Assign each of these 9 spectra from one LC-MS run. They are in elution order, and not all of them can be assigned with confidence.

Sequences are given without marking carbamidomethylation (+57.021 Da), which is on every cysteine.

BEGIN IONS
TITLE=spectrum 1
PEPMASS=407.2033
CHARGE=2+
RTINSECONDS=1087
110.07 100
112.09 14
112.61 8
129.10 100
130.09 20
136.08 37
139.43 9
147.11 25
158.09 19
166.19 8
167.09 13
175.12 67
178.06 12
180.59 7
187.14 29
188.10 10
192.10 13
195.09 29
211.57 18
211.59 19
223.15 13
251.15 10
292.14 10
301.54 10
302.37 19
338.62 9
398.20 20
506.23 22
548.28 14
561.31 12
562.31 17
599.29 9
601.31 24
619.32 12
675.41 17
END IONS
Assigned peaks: no ion series assigned
Possible identities: no reliable match

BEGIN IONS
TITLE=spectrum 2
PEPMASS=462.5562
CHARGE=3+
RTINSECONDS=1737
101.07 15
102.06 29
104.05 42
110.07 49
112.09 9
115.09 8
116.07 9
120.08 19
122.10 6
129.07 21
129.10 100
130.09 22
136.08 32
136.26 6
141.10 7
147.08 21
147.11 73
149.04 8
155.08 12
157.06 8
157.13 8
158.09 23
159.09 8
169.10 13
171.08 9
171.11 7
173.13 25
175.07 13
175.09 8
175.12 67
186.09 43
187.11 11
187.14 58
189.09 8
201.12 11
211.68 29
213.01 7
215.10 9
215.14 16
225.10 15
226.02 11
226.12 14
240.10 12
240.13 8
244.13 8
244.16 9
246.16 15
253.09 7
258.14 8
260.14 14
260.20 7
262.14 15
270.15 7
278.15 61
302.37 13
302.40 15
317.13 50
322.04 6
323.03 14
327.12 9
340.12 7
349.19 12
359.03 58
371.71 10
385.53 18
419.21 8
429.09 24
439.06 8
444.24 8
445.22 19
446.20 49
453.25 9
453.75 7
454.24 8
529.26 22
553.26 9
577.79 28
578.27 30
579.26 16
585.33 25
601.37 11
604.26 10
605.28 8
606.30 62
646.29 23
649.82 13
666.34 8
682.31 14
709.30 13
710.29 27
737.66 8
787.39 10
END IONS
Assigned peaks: no ion series assigned
Possible identities: unassigned

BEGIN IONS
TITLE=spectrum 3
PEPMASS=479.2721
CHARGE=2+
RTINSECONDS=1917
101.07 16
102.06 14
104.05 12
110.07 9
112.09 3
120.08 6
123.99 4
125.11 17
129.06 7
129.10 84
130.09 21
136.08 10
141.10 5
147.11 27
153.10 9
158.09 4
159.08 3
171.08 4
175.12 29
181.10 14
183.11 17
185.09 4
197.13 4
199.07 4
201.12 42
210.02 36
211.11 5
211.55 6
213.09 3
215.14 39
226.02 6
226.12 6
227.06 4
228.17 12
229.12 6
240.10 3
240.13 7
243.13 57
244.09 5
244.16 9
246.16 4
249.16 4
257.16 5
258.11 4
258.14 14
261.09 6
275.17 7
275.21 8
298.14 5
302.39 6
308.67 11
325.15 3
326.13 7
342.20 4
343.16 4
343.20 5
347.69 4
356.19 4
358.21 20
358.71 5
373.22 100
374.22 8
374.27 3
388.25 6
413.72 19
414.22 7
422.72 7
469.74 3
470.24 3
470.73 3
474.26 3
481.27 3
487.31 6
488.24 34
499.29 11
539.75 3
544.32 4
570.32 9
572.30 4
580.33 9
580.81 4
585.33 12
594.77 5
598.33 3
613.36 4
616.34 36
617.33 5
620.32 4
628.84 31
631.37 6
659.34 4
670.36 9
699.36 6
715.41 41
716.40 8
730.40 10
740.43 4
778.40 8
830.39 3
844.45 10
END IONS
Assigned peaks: 373.22 y3, 243.13 b2, 715.41 y6, 215.14 a2, 616.34 y5, 488.24 y4, 175.12 y1, 358.21 y6 2+, 413.72 y7-H2O 2+, 102.06 immonium E, 585.33 b5, 308.67 y5 2+, 844.45 y7, 374.22 y3 isotope, 716.40 y6 isotope, 414.22 y7-NH3 2+, 343.20 int VKD, 358.71 y6 2+ isotope, 617.33 y5 isotope, 356.19 y3-NH3, 158.09 y1-NH3, 342.20 b3, 470.24 y4-H2O, 112.09 immonium R-NH3, 598.33 y5-H2O
Possible identities:
  LEVKDPTR: 90%
Modifications: none

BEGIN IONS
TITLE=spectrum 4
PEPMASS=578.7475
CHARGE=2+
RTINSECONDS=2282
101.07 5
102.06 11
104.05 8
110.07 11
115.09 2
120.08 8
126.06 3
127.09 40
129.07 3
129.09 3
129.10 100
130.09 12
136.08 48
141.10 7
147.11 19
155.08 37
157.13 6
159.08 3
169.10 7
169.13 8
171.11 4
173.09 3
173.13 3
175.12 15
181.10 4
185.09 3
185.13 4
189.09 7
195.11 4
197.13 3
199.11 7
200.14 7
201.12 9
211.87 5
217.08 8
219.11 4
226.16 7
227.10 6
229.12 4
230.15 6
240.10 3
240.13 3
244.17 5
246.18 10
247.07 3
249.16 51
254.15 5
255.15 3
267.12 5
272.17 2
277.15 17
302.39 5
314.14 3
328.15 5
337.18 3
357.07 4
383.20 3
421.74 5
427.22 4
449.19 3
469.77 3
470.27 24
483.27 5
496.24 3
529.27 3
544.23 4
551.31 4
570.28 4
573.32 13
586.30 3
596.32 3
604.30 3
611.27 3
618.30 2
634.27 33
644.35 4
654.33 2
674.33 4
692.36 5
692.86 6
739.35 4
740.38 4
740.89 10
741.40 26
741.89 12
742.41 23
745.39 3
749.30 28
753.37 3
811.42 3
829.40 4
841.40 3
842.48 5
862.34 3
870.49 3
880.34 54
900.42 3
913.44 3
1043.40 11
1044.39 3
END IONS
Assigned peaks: 880.34 y7, 249.16 a2, 136.08 immonium Y, 634.27 y5, 749.30 y6, 277.15 b2, 175.12 y1, 1043.40 y8, 104.05 immonium M, 101.07 immonium Q, 449.19 y3, 1044.39 y8 isotope
Possible identities:
  LYMDGQNCR: 95%
Modifications: only the fixed ones

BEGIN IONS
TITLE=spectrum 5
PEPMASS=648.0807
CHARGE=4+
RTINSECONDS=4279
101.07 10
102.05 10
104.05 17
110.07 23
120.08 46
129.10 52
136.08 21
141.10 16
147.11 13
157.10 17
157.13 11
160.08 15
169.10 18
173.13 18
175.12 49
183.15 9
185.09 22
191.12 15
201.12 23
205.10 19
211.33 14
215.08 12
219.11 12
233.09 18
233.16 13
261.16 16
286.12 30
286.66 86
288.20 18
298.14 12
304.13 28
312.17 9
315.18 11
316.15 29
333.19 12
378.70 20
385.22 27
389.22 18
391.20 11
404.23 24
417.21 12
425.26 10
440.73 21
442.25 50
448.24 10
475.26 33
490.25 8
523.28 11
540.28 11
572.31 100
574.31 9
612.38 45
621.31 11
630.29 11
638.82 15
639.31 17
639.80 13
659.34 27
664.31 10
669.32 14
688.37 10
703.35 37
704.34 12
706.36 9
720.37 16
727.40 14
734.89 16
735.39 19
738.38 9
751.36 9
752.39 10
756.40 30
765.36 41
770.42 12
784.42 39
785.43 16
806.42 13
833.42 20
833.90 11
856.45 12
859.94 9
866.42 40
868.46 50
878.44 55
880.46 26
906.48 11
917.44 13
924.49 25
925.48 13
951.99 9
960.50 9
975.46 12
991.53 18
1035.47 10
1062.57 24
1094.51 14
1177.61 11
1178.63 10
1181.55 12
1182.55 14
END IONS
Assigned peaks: no ion series assigned
Possible identities: no confident match

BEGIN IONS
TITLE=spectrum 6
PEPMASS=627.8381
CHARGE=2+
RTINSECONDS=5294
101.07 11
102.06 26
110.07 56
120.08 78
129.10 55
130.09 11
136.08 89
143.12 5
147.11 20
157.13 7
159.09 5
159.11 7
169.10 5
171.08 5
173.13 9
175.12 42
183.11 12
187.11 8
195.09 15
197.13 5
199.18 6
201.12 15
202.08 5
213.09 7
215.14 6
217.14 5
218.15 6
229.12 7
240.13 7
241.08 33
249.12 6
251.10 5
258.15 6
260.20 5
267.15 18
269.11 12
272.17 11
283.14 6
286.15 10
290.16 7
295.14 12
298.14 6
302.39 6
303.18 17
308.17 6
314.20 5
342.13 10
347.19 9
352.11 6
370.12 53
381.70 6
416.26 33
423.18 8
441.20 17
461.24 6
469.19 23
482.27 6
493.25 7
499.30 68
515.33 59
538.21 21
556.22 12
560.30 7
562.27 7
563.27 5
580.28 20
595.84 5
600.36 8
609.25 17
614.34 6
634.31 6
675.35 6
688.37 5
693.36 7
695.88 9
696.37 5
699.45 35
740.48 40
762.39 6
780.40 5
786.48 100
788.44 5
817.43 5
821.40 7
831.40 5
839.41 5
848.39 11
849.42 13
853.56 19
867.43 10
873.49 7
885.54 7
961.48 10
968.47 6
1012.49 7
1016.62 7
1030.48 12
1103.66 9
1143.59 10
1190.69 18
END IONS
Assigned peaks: 786.48 y7, 515.33 y4, 370.12 b3, 175.12 y1, 699.45 y6, 241.08 b2, 416.26 y3, 102.06 immonium E, 469.19 b4, 538.21 b5-H2O, 441.20 a4, 303.18 y2, 609.25 b6-H2O, 556.22 b5, 101.07 immonium Q, 342.13 a3, 286.15 y2-NH3, 213.09 a2, 821.40 b8-H2O, 240.13 int VSA-H2O, 885.54 y8, 352.11 b3-H2O, 258.15 int VSA, 839.41 b8
Possible identities:
  (-17.03)-QEEVSAIVIQR: 95%
Modifications: cyclisation to pyroglutamate on the N-terminus
Likely interfering peptide: HGLANSISSYLIKPVQR/3 at m/z 628.35, with 195.09 b2, 308.17 b3, 493.25 b5, 499.30 y4, 580.28 b6, 693.36 b7, 740.48 y6, 780.40 b8, 853.56 y7, 867.43 b9, 1016.62 y8, 1030.48 b10, 1103.66 y9, 1143.59 b11, 1190.69 y10

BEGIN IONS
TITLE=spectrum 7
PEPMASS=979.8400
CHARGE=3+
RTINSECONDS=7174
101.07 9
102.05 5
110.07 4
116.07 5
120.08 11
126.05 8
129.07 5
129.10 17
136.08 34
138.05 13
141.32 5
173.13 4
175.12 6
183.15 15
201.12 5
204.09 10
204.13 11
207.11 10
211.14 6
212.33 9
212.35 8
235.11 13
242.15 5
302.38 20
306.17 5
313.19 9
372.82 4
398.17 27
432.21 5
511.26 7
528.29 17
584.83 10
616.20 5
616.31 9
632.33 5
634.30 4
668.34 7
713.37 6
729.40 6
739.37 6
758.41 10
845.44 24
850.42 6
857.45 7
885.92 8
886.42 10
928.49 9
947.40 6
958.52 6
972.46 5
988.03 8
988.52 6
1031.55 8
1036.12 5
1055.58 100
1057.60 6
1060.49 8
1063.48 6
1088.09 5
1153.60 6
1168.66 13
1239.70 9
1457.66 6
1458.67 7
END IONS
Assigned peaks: 1055.58 y11, 136.08 immonium Y, 398.17 b3, 845.44 y9, 129.10 y1-H2O, 528.29 y11 2+, 183.15 int LP-CO, 235.11 b2, 1168.66 y12, 204.13 y2, 120.08 immonium F, 758.41 y8, 584.83 y12 2+, 207.11 a2, 1239.70 y13, 313.19 int LQA, 616.31 int PKDFQ, 101.07 immonium Q, 1458.67 b12 isotope, 511.26 b4, 958.52 y10, 211.14 int LP, 1457.66 b12, 729.40 int PKDFQL, 242.15 int QL, 102.05 immonium E, 201.12 int IS, 173.13 int IS-CO
Possible identities:
  AYYISEDPKDFQLQALPLSGNAQALGK: 90%
Modifications: none; Species: Mus musculus

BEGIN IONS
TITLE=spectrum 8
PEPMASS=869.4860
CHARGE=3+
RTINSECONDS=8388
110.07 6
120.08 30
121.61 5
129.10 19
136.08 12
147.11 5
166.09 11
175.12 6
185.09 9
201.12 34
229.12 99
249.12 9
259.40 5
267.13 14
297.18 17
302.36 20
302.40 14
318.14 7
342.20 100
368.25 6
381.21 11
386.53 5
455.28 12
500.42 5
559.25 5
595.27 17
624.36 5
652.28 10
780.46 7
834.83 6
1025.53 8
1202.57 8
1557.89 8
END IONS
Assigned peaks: no ion series assigned
Possible identities: no reliable match

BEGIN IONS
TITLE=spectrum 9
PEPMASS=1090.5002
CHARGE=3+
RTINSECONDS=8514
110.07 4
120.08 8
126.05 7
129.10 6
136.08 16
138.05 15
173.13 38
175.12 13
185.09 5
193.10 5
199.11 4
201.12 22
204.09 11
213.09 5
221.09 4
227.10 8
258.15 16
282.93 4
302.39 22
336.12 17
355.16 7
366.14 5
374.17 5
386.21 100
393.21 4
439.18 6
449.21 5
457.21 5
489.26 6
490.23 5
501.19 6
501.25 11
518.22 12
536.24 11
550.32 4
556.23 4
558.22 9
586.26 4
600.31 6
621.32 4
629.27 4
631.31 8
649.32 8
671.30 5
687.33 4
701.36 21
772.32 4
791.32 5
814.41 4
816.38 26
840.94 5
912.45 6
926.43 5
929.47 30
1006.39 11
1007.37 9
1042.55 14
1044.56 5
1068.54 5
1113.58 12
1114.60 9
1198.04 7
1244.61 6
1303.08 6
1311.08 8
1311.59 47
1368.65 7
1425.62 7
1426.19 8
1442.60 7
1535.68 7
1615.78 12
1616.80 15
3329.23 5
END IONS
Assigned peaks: no ion series assigned
Possible identities: unknown

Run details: The study covers Mus musculus and Rattus norvegicus. Experimental condition: material: brain membrane fraction; treatment: none (input membranes); method: Q Exactive HF-X, HCD top25. Peptides were generated by digestion with trypsin. The fragmentation method was HCD.